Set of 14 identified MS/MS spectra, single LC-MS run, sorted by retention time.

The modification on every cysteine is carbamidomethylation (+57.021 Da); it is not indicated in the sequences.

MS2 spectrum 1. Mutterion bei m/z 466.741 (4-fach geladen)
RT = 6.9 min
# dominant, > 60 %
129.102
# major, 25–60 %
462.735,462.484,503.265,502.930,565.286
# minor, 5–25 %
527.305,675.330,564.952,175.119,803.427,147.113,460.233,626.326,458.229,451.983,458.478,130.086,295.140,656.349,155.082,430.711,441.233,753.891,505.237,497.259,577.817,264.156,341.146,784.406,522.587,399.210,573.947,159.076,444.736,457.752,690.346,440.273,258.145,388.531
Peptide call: (+43.01)-KGEPERDKPGAESHRK
Confidence: 0.99
Bonds covered: 8 of 15; Observed mass: 1862.935 Da
Peak identities:
- 129.102: y1-H2O
- 130.086: y1-NH3
- 147.113: y1
- 264.156: y4++
- 341.146: b3-NH3
- 440.273: y3
- 441.233: y8++
- 462.484: prec-NH3++++
- 462.735: prec-NH3++++ M+1
- 502.930: y13+++
- 503.265: y13+++ M+1
- 527.305: y4
- 564.952: y15+++
- 565.286: y15+++ M+1
- 626.326: internal PERDK
- 656.349: y5
- 753.891: y13++
- 784.406: y7

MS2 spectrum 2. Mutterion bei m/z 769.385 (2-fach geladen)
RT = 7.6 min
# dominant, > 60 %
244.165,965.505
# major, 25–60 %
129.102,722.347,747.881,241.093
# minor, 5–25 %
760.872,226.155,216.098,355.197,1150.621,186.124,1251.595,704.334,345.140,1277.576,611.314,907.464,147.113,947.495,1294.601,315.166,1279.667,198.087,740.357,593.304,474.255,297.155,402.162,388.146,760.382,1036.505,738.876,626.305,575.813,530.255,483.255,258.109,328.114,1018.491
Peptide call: (+43.01)-SQEGKPKEHTEPK
Confidence: 0.99
Bonds covered: 8 of 12; Observed mass: 1536.755 Da
Peak identities:
- 129.102: y1-H2O
- 147.113: y1
- 186.124: internal GK
- 226.155: y2-H2O
- 241.093: b2-H2O
- 244.165: y2
- 258.109: internal QE
- 297.155: internal EGK-H2O
- 315.166: internal EGK
- 355.197: y3-H2O
- 388.146: b3
- 474.255: y4
- 483.255: y8++
- 575.813: y10++
- 593.304: y5-H2O
- 611.314: y5
- 722.347: y6-H2O
- 740.357: y6
- 760.382: prec-H2O++
- 760.872: prec-NH3++
- 947.495: y8-H2O
- 965.505: y8
- 1150.621: y10
- 1277.576: b11-NH3
- 1279.667: y11
- 1294.601: b11

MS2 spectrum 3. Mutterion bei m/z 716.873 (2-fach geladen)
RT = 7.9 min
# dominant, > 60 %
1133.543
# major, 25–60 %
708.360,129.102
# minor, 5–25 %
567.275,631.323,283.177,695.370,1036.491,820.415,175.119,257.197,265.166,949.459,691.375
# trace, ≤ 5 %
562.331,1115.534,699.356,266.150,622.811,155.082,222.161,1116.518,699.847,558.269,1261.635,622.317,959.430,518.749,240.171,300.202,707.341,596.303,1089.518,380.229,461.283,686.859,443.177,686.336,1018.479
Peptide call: (+43.01)-KKPSEEETGTKR
Confidence: 0.99
Bonds covered: 9 of 11; Observed mass: 1431.731 Da
Peak identities:
- 175.119: y1
- 283.177: b2-NH3
- 300.202: b2
- 380.229: b3-NH3
- 443.177: internal PSEE
- 461.283: y4
- 518.749: y9++
- 558.269: y10-H2O++
- 562.331: y5
- 567.275: y10++
- 596.303: b5-NH3
- 622.317: y11-H2O++
- 622.811: y11-NH3++
- 631.323: y11++
- 691.375: y6
- 708.360: prec-NH3++
- 820.415: y7
- 949.459: y8
- 1018.479: y9-H2O
- 1036.491: y9
- 1115.534: y10-H2O
- 1116.518: y10-NH3
- 1133.543: y10
- 1261.635: y11

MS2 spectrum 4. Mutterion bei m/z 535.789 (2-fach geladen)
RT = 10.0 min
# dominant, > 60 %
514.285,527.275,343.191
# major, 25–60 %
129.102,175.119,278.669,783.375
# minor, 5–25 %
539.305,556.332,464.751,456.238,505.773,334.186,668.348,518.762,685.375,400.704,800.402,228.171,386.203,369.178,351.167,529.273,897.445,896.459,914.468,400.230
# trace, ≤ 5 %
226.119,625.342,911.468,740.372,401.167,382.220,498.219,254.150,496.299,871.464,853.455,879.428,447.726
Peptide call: (+43.01)-VKDEPQRR
Confidence: 0.99
Bonds covered: 5 of 7; Observed mass: 1069.563 Da
Peak identities:
- 175.119: y1
- 226.119: internal PQ
- 254.150: b2-NH3
- 278.669: y4++
- 334.186: y5-H2O++
- 343.191: y5++
- 369.178: b3-NH3
- 382.220: internal PQR
- 386.203: b3
- 400.704: y6++
- 456.238: y7-NH3++
- 464.751: y7++
- 498.219: b4-NH3
- 527.275: prec-NH3++
- 539.305: y4-NH3
- 556.332: y4
- 668.348: y5-NH3
- 685.375: y5
- 783.375: y6-NH3
- 800.402: y6
- 879.428: b7-NH3
- 896.459: b7
- 911.468: y7-NH3

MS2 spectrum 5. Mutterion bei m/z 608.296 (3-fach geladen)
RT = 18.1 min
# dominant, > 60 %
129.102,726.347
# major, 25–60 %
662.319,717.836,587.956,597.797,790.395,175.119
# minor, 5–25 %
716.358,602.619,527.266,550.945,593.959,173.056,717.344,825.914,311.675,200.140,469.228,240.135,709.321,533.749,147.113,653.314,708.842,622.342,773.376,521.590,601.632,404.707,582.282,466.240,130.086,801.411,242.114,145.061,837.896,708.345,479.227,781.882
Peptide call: (+43.01)-EAKQEKEEADRYQR
Confidence: 0.99
Bonds covered: 11 of 13; Observed mass: 1821.866 Da
Peak identities:
- 145.061: a1
- 173.056: b1
- 175.119: y1
- 200.140: internal AK
- 242.114: b4-NH3++
- 311.675: y4++
- 404.707: y6++
- 466.240: y3
- 469.228: y7++
- 527.266: y12+++
- 533.749: y8++
- 550.945: y13+++
- 597.797: y9++
- 602.619: prec-NH3+++
- 622.342: y4
- 653.314: y10-H2O++
- 662.319: y10++
- 717.344: y11-H2O++
- 717.836: y11-NH3++
- 726.347: y11++
- 781.882: y12-NH3++
- 790.395: y12++
- 825.914: y13++

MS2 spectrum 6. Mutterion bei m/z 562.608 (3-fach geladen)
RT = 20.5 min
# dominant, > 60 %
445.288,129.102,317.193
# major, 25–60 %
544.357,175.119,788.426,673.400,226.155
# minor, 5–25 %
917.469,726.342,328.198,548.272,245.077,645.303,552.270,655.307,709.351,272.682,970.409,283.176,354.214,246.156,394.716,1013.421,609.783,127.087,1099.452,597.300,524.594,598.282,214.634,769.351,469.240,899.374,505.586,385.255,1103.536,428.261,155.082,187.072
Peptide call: (+43.01)-AGPKADGEEDEVKAAR
Confidence: 0.99
Bonds covered: 14 of 15; Observed mass: 1684.802 Da
Peak identities:
- 127.087: internal GP-CO
- 155.082: internal GP
- 175.119: y1
- 187.072: internal AD
- 214.634: y4-NH3++
- 226.155: internal PK
- 245.077: internal ED
- 246.156: y2
- 272.682: y5++
- 283.176: internal GPK
- 317.193: y3
- 328.198: y6-H2O++
- 354.214: internal GPKA
- 394.716: y7++
- 428.261: y4-NH3
- 445.288: y4
- 469.240: internal PKADG
- 505.586: y14+++
- 524.594: y15+++
- 544.357: y5
- 552.270: y10++
- 598.282: internal PKADGE
- 609.783: y11++
- 645.303: y12++
- 673.400: y6
- 709.351: y13++
- 769.351: b8
- 788.426: y7
- 917.469: y8
- 1013.421: b10
- 1103.536: y10

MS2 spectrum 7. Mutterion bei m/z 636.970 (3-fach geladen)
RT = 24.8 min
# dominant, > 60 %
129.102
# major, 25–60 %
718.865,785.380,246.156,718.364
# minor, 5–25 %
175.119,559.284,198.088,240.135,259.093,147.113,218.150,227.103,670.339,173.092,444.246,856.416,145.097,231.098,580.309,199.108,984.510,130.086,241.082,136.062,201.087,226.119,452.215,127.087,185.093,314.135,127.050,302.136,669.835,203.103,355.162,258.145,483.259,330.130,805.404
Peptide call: (+43.01)-TAEEPPQEKAPEPTDAR
Confidence: 0.99
Bonds covered: 8 of 16; Observed mass: 1907.888 Da
Peak identities:
- 175.119: y1
- 198.088: b2-H2O
- 246.156: y2
- 314.135: internal PTD
- 330.130: internal AEE
- 355.162: internal PQE
- 452.215: internal EPPQ
- 483.259: internal PQEK
- 559.284: y5
- 580.309: internal PPQEK
- 669.835: y12++
- 718.364: y13++
- 718.865: y13++ M+1
- 785.380: y7
- 856.416: y8
- 984.510: y9

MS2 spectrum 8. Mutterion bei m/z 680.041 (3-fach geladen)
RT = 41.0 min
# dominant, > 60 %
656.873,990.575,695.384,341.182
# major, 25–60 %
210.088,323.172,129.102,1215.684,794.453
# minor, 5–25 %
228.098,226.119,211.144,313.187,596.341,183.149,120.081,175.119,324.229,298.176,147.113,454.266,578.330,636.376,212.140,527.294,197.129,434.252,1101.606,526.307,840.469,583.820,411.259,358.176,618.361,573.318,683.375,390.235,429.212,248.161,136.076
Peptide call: (+43.01)-SPLLAGGSPPQPVVPAHKDK
Confidence: 0.99
Bonds covered: 11 of 19; Observed mass: 2037.101 Da
Peak identities:
- 129.102: y1-H2O
- 147.113: y1
- 183.149: internal PL-CO
- 197.129: internal PV
- 210.088: b2-H2O
- 211.144: internal PL
- 226.119: internal PQ
- 228.098: b2
- 313.187: a3
- 323.172: b3-H2O
- 324.229: internal PLL
- 341.182: b3
- 390.235: y3
- 434.252: internal PAHK
- 454.266: b4
- 527.294: y4
- 618.361: internal PPQPVV
- 656.873: y12++
- 695.384: y6
- 794.453: y7
- 840.469: y17-H2O++
- 990.575: y9
- 1101.606: y10-NH3
- 1215.684: y11

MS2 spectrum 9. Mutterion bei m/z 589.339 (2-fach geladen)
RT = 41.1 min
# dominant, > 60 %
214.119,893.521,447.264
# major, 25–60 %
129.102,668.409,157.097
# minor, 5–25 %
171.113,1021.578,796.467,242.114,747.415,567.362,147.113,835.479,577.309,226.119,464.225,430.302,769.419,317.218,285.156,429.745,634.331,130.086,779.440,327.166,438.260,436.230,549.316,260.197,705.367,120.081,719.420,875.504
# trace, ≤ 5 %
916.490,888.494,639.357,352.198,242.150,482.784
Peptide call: (+43.01)-LGAPQTHLGLK
Confidence: 0.99
Bonds covered: 10 of 10; Observed mass: 1176.663 Da
Peak identities:
- 129.102: a1
- 130.086: y1-NH3
- 147.113: y1
- 157.097: b1
- 171.113: internal LG
- 214.119: b2
- 226.119: internal PQ
- 260.197: y2
- 285.156: b3
- 317.218: y3
- 327.166: internal PQT
- 352.198: internal THL
- 430.302: y4
- 438.260: y8-H2O++
- 447.264: y8++
- 464.225: internal PQTH
- 482.784: y9++
- 567.362: y5
- 577.309: internal PQTHL
- 634.331: internal PQTHLG
- 668.409: y6
- 779.440: y7-NH3
- 796.467: y7
- 875.504: y8-H2O
- 893.521: y8
- 1021.578: y10

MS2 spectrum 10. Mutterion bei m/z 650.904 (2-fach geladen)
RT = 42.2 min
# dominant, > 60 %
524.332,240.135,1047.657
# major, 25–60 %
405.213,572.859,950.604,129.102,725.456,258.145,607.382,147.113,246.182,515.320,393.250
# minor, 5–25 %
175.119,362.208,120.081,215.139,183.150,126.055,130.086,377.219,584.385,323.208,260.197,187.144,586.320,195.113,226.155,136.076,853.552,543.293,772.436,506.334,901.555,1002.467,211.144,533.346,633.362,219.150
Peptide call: (+43.01)-LPPPKPLPGTLK
Confidence: 0.99
Bonds covered: 8 of 11; Observed mass: 1299.793 Da
Peak identities:
- 129.102: a1
- 130.086: y1-NH3
- 147.113: y1
- 183.150: internal PL-CO
- 187.144: internal TL-CO
- 195.113: internal PP
- 211.144: internal PL
- 215.139: internal TL
- 226.155: a2
- 260.197: y2
- 323.208: a3
- 515.320: y5
- 524.332: y10++
- 533.346: internal PPKPL
- 572.859: y11++
- 725.456: y7
- 853.552: y8
- 950.604: y9
- 1047.657: y10

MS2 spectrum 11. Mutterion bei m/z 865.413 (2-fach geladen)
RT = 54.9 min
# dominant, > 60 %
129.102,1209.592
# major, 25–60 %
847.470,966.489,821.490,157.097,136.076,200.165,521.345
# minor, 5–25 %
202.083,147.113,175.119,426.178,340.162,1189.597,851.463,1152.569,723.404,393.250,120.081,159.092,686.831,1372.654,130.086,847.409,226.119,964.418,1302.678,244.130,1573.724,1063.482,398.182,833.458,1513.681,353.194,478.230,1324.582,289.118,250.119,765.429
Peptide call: (+43.01)-ISNYGWDQSDKFVK
Confidence: 0.99
Bonds covered: 11 of 13; Observed mass: 1728.811 Da
Peak identities:
- 120.081: Imm-F
- 129.102: a1
- 130.086: y1-NH3
- 136.076: Imm-Y
- 147.113: y1
- 157.097: b1
- 159.092: Imm-W
- 202.083: internal SN
- 226.119: b2-H2O
- 244.130: b2
- 340.162: b3-H2O
- 393.250: y3
- 478.230: internal SDKF
- 521.345: y4
- 686.831: y11++
- 723.404: y6
- 833.458: y7-H2O
- 851.463: y7
- 966.489: y8
- 1152.569: y9
- 1209.592: y10
- 1372.654: y11
- 1573.724: y13

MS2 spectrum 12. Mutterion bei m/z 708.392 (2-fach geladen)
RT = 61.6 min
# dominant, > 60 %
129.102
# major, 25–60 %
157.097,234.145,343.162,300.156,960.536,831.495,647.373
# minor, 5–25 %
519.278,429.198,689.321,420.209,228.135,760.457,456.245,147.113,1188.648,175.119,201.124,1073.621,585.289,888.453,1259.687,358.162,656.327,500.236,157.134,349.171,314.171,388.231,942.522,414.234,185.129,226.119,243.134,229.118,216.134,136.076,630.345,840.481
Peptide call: (+43.01)-LADLEALKVADSK
Confidence: 0.99
Bonds covered: 12 of 12; Observed mass: 1414.769 Da
Peak identities:
- 129.102: a1
- 147.113: y1
- 157.097: b1
- 157.134: internal AL-CO
- 185.129: internal AL
- 201.124: internal DL-CO
- 216.134: y2-H2O
- 228.135: b2
- 229.118: internal DL
- 234.145: y2
- 243.134: internal LE
- 300.156: internal ADL
- 314.171: internal LEA
- 343.162: b3
- 349.171: y3
- 358.162: internal DLE
- 414.234: internal KVAD
- 420.209: y4
- 429.198: internal ADLE
- 456.245: b4
- 519.278: y5
- 585.289: b5
- 630.345: y12++
- 647.373: y6
- 656.327: b6
- 760.457: y7
- 831.495: y8
- 942.522: y9-H2O
- 960.536: y9
- 1073.621: y10
- 1188.648: y11
- 1259.687: y12

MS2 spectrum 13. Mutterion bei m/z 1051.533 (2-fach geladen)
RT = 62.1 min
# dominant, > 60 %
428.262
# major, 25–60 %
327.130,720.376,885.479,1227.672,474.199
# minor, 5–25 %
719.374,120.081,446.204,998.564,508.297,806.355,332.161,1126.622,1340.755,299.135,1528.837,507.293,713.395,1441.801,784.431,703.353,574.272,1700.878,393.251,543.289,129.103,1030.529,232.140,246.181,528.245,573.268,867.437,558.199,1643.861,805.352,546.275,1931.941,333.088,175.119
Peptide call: (+42.01)-KACGDSTLTQITAGLDPVGR
Confidence: 0.99
Bonds covered: 16 of 19; Observed mass: 2101.051 Da
Peak identities:
- 175.119: y1
- 232.140: y2
- 333.088: internal CGD
- 428.262: y4
- 543.289: y5
- 713.395: y7
- 784.431: y8
- 885.479: y9
- 998.564: y10
- 1126.622: y11
- 1227.672: y12
- 1340.755: y13
- 1441.801: y14
- 1528.837: y15
- 1643.861: y16
- 1700.878: y17
- 1931.941: y19

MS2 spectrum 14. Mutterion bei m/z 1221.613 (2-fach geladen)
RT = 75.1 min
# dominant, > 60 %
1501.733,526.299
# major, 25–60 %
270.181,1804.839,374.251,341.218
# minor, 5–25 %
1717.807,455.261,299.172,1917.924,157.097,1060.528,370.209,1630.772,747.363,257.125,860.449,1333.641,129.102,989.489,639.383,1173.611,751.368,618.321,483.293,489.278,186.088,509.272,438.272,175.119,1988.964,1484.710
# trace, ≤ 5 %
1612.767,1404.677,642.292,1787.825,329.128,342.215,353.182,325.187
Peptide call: (+42.01)-IIANALSSEPACLAEIEEDKAR
Confidence: 0.99
Bonds covered: 17 of 21; Observed mass: 2441.211 Da
Peak identities:
- 175.119: y1
- 186.088: internal AN
- 257.125: internal ANA
- 299.172: internal IAN
- 329.128: internal PAC
- 370.209: internal IANA
- 374.251: y3
- 489.278: y4
- 618.321: y5
- 642.292: internal PACLAE
- 747.363: y6
- 751.368: y13++
- 860.449: y7
- 989.489: y8
- 1060.528: y9
- 1173.611: y10
- 1333.641: y11
- 1404.677: y12
- 1484.710: y13-NH3
- 1501.733: y13
- 1612.767: y14-H2O
- 1630.772: y14
- 1717.807: y15
- 1787.825: y16-NH3
- 1804.839: y16
- 1917.924: y17
- 1988.964: y18

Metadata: Sample source (organism): Homo sapiens. Digested with trypsin. The spectra were recorded with HCD fragmentation.